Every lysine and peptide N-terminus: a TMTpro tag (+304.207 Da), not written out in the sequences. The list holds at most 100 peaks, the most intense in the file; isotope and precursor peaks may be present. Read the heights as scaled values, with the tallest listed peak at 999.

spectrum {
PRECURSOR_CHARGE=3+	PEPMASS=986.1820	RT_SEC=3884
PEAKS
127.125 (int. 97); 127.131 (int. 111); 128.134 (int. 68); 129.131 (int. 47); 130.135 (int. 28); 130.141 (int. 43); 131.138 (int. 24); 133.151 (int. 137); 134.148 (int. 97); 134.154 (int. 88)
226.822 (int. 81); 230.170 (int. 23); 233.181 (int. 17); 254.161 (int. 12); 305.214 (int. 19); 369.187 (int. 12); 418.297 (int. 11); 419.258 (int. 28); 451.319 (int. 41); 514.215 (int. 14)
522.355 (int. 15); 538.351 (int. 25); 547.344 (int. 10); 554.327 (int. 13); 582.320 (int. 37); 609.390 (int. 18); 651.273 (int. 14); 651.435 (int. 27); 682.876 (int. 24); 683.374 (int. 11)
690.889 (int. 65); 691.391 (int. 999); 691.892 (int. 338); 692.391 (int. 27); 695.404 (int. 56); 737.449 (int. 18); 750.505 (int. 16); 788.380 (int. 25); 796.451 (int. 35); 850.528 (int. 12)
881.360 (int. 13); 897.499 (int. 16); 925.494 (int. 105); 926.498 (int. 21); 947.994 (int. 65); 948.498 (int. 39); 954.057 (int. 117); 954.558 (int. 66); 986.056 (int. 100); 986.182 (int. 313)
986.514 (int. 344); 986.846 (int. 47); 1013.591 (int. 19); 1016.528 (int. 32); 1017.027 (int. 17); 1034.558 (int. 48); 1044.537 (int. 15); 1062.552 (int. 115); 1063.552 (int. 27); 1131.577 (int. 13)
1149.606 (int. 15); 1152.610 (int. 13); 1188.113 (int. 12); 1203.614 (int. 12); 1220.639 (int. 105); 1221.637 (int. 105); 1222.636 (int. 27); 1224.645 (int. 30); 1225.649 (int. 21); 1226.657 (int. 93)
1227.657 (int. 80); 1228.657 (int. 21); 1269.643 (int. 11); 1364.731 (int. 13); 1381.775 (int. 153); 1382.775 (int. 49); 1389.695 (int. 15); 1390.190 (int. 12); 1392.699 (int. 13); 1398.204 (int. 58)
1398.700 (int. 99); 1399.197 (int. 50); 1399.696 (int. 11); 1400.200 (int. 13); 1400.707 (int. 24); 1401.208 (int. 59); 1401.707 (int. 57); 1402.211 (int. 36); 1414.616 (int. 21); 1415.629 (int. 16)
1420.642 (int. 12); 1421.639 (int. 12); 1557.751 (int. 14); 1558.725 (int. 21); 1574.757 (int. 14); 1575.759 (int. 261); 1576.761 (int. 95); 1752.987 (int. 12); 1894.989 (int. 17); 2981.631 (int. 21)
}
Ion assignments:
| m/z | ion |
|---|---|
| 127.125 | reporter |
| 127.131 | reporter |
| 128.134 | reporter |
| 129.131 | reporter |
| 130.135 | reporter |
| 130.141 | reporter |
| 131.138 | reporter |
| 133.151 | reporter |
| 134.148 | reporter |
| 134.154 | reporter |
| 254.161 | int(PR) |
| 305.214 | tag ion |
| 369.187 | int(DPR) |
| 419.258 | b1 |
| 451.319 | y1 |
| 514.215 | int(PEATD) |
| 522.355 | y2 |
| 554.327 | a2 |
| 582.320 | b2 |
| 609.390 | y3 |
| 682.876 | y9-NH3++ |
| 683.374 | y9-NH3++ isotope |
| 691.391 | y9++ |
| 691.892 | y9++ isotope |
| 692.391 | y9++ 2nd isotope |
| 695.404 | b3 |
| 737.449 | y4 |
| 788.380 | b11++ |
| 796.451 | b4 |
| 850.528 | y5 |
| 897.499 | a5 |
| 925.494 | b5 |
| 926.498 | b5 isotope |
| 947.994 | y14++ |
| 948.498 | y14++ isotope |
| 986.182 | p+++ |
| 986.514 | p+++ isotope |
| 986.846 | p+++ 2nd isotope |
| 1013.591 | y6 |
| 1016.528 | y15++ |
| 1017.027 | y15++ isotope |
| 1034.558 | a6 |
| 1044.537 | b6-H2O |
| 1062.552 | b6 |
| 1063.552 | b6 isotope |
| 1131.577 | y17++ |
| 1188.113 | y18++ |
| 1269.643 | y19++ |
| 1381.775 | y9 |
| 1382.775 | y9 isotope |
| 1557.751 | b11-H2O |
| 1558.725 | b11-NH3 |
| 1575.759 | b11 |
| 1576.761 | b11 isotope |
| 1894.989 | y14 |
Matches:
1. NYLTEHPEATDPRDYLQSAK, confident, 99%
Modified residues: only the fixed ones; Elemental formula: C118[13C]14H204N30[15N]4O42; Calculated mass: 2955.5223 Da; Precursor mass error: +0.6 ppm; Order not shown by the fragments: P7-D11, P12-D14

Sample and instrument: The proteins were cleaved with trypsin. Run on Orbitrap Fusion Lumos.